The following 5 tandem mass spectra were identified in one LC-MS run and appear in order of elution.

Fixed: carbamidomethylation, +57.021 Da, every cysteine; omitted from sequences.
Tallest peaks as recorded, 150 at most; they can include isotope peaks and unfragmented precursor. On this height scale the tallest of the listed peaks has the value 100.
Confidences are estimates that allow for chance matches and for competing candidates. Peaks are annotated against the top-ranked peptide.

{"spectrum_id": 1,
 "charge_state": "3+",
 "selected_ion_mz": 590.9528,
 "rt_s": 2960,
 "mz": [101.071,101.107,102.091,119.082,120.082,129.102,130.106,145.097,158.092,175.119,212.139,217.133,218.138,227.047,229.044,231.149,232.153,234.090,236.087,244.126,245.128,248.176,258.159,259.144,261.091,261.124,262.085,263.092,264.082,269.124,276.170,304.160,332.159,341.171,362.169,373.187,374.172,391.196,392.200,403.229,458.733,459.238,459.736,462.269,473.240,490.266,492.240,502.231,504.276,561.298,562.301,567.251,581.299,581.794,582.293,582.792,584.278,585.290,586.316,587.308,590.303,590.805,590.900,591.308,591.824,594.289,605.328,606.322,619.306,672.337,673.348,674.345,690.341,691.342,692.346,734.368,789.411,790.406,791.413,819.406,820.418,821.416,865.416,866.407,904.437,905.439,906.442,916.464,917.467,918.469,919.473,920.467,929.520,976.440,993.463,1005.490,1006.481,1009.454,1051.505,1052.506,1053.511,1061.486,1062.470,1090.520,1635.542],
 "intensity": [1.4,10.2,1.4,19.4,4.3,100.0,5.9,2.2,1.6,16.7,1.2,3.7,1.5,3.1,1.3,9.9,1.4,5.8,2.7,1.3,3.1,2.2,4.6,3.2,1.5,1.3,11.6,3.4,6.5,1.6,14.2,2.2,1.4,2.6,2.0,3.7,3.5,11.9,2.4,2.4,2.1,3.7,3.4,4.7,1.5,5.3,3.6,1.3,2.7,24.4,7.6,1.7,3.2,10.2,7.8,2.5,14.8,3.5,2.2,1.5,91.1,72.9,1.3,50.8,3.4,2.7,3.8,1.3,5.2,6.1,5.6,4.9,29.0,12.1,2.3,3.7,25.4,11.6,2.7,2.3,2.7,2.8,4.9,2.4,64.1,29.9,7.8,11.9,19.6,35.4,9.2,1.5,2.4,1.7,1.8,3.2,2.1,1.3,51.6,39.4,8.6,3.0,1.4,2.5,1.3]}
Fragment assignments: 101.071 immonium Q | 158.092 y_1-NH3 | 175.119 y_1 | 304.160 y_2 | 332.159 b_6-H2O^2 | 341.171 b_6^2 | 373.187 y_3-H2O | 374.172 y_3-NH3 | 391.196 y_3 | 392.200 y_3 13C | 492.240 y_4 | 567.251 b_5-NH3 | 584.278 b_5 | 585.290 y_10-H2O^2 | 587.308 y_5-H2O | 594.289 y_10^2 | 605.328 y_5 | 734.368 y_6 | 865.416 y_7 | 976.440 y_8-NH3 | 993.463 y_8 | 1090.520 y_9
Candidates: {"PRSENPPQMEITSER": "very likely, 90%"}
Formula: C72H119N23O27S
Theoretical neutral mass: 1769.8366 Da
Precursor mass error: -0.0 ppm
Protein: Replication protein RepA (repAp10b, Q1M837)
Protein positions: 2-16
Probable second peptide in the scan: KFDVEGTVER, charge 2, m/z 590.30; its peaks: 276.170 b_2 | 403.229 y_3 | 490.266 b_4 | 504.276 y_4 | 561.298 y_5 | 619.306 b_5 | 690.341 y_6 | 789.411 y_7 | 904.437 y_8 | 1005.490 b_9 | 1051.505 y_9

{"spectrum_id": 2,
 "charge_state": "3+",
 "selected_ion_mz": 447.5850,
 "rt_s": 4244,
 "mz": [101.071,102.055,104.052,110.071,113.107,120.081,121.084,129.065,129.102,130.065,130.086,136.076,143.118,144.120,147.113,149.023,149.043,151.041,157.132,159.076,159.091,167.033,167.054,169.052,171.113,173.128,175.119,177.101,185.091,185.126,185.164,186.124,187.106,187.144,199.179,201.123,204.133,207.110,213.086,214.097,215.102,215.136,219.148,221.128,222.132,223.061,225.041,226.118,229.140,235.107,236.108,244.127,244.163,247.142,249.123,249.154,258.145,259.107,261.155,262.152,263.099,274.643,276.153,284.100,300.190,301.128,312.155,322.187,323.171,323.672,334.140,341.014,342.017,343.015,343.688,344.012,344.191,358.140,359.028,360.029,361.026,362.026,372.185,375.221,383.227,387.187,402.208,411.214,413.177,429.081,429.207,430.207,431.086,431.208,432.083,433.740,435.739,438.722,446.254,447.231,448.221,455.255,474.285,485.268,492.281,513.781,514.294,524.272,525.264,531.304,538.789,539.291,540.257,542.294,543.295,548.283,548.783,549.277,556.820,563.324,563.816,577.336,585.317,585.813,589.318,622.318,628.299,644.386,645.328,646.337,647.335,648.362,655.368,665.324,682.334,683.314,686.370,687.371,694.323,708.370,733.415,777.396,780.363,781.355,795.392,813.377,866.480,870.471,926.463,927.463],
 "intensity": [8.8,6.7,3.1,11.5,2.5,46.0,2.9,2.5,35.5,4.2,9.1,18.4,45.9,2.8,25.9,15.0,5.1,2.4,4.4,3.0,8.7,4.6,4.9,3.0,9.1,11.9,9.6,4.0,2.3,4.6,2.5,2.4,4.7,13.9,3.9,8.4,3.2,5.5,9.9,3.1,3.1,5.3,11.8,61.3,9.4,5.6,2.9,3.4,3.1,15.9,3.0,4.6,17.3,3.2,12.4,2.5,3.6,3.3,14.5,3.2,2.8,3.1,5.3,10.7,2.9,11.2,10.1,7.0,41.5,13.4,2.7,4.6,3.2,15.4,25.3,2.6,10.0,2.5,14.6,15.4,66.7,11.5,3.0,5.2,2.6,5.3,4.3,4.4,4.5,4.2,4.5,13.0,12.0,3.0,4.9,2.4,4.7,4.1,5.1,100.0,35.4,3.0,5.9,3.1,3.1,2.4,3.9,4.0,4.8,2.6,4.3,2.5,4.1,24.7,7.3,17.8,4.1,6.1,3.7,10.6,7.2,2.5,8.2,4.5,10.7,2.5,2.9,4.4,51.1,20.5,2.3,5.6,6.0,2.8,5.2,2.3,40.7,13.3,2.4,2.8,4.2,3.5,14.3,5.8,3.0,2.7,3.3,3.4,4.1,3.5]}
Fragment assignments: 101.071 immonium Q | 102.055 immonium E | 129.102 y_1-H2O | 130.065 y_2-NH3^2 | 130.086 y_1-NH3 | 147.113 y_1 | 226.118 b_2-H2O | 229.140 y_4-NH3^2 | 244.127 b_2 | 258.145 y_2-H2O | 276.153 y_2 | 343.688 y_6^2 | 344.191 y_6^2 13C | 372.185 b_3 | 375.221 y_3 | 474.285 y_4 | 485.268 b_4 | 514.294 a_5 | 524.272 b_5-H2O | 525.264 b_5-NH3 | 542.294 b_5 | 543.295 b_5 13C | 589.318 y_5 | 655.368 b_6 | 686.370 y_6 | 687.371 y_6 13C
Candidates: {"DKQIGIPDVVEK": "near certain, 99%"}
Formula: C59H101N15O20
Theoretical neutral mass: 1339.7347 Da
Precursor mass error: -1.2 ppm

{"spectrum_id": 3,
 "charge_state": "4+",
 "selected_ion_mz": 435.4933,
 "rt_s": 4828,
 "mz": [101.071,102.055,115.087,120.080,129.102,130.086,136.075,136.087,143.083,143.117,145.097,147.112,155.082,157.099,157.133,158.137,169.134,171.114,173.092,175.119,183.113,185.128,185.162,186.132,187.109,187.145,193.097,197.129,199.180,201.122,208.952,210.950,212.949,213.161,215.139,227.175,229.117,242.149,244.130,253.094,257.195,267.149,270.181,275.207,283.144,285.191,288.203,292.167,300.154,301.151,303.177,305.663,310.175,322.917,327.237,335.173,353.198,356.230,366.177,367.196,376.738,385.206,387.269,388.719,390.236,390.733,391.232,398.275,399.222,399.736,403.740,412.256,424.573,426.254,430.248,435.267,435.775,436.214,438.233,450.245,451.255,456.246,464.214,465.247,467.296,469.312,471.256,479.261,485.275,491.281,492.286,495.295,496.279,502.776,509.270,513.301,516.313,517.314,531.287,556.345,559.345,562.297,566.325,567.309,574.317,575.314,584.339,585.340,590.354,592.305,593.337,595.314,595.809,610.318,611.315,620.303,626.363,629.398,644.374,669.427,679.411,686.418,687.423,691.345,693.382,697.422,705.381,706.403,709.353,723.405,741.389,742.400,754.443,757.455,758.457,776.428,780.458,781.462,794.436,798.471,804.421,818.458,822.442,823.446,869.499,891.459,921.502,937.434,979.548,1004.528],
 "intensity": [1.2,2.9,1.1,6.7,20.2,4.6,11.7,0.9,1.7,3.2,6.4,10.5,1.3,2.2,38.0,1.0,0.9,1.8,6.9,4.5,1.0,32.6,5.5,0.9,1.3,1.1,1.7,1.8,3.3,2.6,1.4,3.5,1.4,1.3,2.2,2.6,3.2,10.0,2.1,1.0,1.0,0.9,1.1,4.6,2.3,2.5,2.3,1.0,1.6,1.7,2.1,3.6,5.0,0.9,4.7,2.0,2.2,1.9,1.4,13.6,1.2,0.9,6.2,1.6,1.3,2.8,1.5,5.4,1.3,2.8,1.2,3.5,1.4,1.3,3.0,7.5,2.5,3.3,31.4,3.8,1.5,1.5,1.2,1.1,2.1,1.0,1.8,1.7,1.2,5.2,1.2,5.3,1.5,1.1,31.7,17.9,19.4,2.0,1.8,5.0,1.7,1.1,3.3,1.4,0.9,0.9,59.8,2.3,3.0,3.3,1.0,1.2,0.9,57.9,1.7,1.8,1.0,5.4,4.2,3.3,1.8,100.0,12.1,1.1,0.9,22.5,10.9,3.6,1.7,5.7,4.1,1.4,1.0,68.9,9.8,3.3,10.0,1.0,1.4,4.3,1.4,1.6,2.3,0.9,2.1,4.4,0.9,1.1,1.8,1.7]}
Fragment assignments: 102.055 immonium E | 129.102 y_1-H2O | 130.086 y_1-NH3 | 147.112 y_1 | 185.162 a_2 | 187.109 y_3-NH3^2 | 213.161 b_2 | 275.207 y_2 | 310.175 b_3-H2O | 353.198 y_6^2 | 390.236 y_3 | 465.247 b_4 | 471.256 y_12^3 | 491.281 y_4 | 492.286 y_4 13C | 575.314 b_10^2 | 590.354 y_5 | 705.381 y_6 | 706.403 y_12^2 | 818.458 y_7 | 921.502 b_8
Candidates: {"VIDHLLTEIDVTDKK": "very likely, 90%"}
Formula: C77H131N19O26
Theoretical neutral mass: 1737.9513 Da
Precursor mass error: -4.1 ppm
Probable second peptide in the scan: KGVLDALTAAGYK, charge 3, m/z 436.25; its peaks: 285.191 b_3 | 367.196 y_3 | 398.275 b_4 | 438.233 y_4 | 509.270 y_5 | 584.339 b_6 | 610.318 y_6 | 723.405 y_7 | 798.471 b_8

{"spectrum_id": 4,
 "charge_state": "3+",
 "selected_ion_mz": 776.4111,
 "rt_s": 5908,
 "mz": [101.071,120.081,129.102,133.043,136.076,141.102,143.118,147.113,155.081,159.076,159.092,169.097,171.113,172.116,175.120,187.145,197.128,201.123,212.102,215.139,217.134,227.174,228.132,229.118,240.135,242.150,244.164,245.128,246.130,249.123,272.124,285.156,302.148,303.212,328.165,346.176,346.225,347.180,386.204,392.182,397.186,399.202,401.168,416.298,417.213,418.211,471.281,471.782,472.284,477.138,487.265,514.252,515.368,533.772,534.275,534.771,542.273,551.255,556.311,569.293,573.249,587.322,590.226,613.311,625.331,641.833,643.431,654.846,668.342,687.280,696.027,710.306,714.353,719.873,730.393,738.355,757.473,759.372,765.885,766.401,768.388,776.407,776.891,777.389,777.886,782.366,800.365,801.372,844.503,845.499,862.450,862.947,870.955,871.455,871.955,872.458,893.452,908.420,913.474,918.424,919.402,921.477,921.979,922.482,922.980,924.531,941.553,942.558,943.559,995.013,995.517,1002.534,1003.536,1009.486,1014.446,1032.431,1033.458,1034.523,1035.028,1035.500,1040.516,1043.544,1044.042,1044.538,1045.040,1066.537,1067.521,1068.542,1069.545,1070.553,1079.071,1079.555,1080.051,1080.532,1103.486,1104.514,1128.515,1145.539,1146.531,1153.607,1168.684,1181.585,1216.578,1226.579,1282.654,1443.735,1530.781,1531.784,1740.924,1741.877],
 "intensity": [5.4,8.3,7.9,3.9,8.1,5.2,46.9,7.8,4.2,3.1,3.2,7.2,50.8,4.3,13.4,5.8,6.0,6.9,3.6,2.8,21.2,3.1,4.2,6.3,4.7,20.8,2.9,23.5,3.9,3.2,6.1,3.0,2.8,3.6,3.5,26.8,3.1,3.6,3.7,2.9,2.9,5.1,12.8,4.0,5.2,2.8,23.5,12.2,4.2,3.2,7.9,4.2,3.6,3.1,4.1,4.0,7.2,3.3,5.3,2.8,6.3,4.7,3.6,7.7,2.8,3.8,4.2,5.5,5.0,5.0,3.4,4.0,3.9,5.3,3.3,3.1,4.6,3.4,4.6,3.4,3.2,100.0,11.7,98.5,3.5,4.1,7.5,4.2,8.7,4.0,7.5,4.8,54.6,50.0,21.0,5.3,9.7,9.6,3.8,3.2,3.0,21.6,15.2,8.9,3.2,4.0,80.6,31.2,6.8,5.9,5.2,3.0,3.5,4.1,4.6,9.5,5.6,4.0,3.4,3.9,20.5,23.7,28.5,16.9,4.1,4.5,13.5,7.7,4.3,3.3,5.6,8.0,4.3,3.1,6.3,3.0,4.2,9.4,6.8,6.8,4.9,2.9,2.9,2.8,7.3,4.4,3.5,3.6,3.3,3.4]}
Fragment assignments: 120.081 immonium F | 133.043 immonium C(cam) | 141.102 int. AP-CO | 143.118 a_2 | 169.097 int. AP | 171.113 b_2 | 172.116 b_2 13C | 175.120 y_1 | 201.123 int. LS | 217.134 int. PF-CO | 242.150 b_3 | 245.128 int. PF | 246.130 int. PF 13C | 249.123 int. FT | 303.212 y_2 | 328.165 int. PFT-H2O | 346.176 int. PFT | 347.180 int. PFT 13C | 416.298 y_3 | 417.213 int. APFT | 471.281 y_9^2 | 471.782 y_9^2 13C | 472.284 y_9^2 13C2 | 477.138 int. SCDN | 515.368 y_4 | 556.311 int. PFTPL | 587.322 b_6 | 643.431 y_6 | 687.280 int. PLSCDN | 696.027 y_19^3 | 757.473 y_7 | 765.885 y_14^2 | 776.407 precursor^3 | 844.503 y_8 | 845.499 y_8 13C | 862.450 y_16-NH3^2 | 862.947 y_16-NH3^2 13C | 870.955 y_16^2 | 871.455 y_16^2 13C | 871.955 y_16^2 13C2 | 872.458 y_16^2 13C3 | 921.477 y_17^2 | 921.979 y_17^2 13C | 922.482 y_17^2 13C2 | 922.980 y_17^2 13C3 | 924.531 y_9-NH3 | 941.553 y_9 | 942.558 y_9 13C | 943.559 y_9 13C2 | 995.013 y_18^2 | 995.517 y_18^2 13C | 1034.523 y_19-H2O^2 | 1035.028 y_19-H2O^2 13C | 1043.544 y_19^2 | 1044.042 y_19^2 13C | 1044.538 y_19^2 13C2 | 1045.040 y_19^2 13C3 | 1068.542 b_21-NH3^2 | 1079.071 y_20^2 | 1168.684 y_11 | 1443.735 y_13 | 1530.781 y_14 | 1531.784 y_14 13C | 1740.924 y_16
Candidates: {"GIAPFTPLSCDNLPSNGAVLKR": "near certain, 99%"}
Formula: C102H167N29O31S
Theoretical neutral mass: 2326.2104 Da
Precursor mass error: +0.5 ppm
Probable second peptide in the scan: DGVEIFYKDWGPK, charge 2, m/z 777.39; its peaks: 147.113 y_1 | 244.164 y_2 | 272.124 b_3 | 401.168 b_4 | 487.265 y_4 | 514.252 b_5 | 730.393 y_6 | 893.452 y_7 | 1040.516 y_8 | 1153.607 y_9 | 1282.654 y_10

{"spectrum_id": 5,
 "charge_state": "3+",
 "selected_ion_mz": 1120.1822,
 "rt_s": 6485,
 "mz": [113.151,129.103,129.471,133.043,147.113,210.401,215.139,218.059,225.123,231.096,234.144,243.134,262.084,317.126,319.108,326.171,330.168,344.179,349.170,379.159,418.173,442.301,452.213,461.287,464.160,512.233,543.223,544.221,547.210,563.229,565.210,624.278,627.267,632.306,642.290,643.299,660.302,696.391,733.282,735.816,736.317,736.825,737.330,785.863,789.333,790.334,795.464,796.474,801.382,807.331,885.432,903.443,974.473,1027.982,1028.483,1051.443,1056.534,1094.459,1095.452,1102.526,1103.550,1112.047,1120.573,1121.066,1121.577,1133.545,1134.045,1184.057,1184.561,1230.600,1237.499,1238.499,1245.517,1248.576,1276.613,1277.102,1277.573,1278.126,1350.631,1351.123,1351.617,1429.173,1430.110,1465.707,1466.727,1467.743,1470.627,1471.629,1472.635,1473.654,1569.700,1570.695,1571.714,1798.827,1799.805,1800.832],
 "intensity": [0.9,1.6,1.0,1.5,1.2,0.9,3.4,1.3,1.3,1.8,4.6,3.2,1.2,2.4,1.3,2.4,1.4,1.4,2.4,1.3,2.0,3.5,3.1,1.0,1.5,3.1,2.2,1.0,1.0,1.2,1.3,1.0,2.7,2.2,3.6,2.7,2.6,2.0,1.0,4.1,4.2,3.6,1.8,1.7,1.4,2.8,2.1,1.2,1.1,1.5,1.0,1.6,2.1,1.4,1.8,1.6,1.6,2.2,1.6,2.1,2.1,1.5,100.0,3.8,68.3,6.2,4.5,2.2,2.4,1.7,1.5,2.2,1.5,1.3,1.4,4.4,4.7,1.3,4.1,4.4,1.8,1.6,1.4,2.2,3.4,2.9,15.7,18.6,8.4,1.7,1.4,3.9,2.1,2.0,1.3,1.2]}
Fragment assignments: 129.103 y_1-H2O | 133.043 immonium C(cam) | 147.113 y_1 | 215.139 a_2 | 225.123 b_2-H2O | 234.144 y_2 | 243.134 b_2 | 317.126 int. CGV | 319.108 int. TCG | 326.171 b_3-H2O | 330.168 int. VTE | 344.179 b_3 | 349.170 y_3 | 418.173 int. TCGV | 464.160 int. CGVM[Oxidation] | 512.233 y_4 | 543.223 b_5-H2O | 544.221 b_5-H2O 13C | 627.267 y_5 | 632.306 a_6 | 642.290 b_6-H2O | 660.302 b_6 | 735.816 y_12^2 | 736.317 y_12^2 13C | 736.825 y_12^2 13C2 | 737.330 y_12^2 13C3 | 789.333 b_7-H2O | 790.334 y_6 | 807.331 b_7 | 1027.982 y_18^2 | 1028.483 y_18^2 13C | 1051.443 y_8 | 1094.459 b_10 | 1245.517 y_10 | 1276.613 y_23^2 | 1470.627 y_12 | 1471.629 y_12 13C | 1472.635 y_12 13C2 | 1569.700 y_13
Candidates: {"ELTCGVM[Oxidation]GETPLGVTEVVPQGHNFYDYDSK": "near certain, 99%"}
Formula: C146H220N36O51S2
Theoretical neutral mass: 3357.5170 Da
Precursor mass error: +2.3 ppm

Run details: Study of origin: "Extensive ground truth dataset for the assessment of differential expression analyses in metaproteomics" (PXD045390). enzyme=trypsin. MS2 spectra: HCD, acquired on Orbitrap Exploris 480.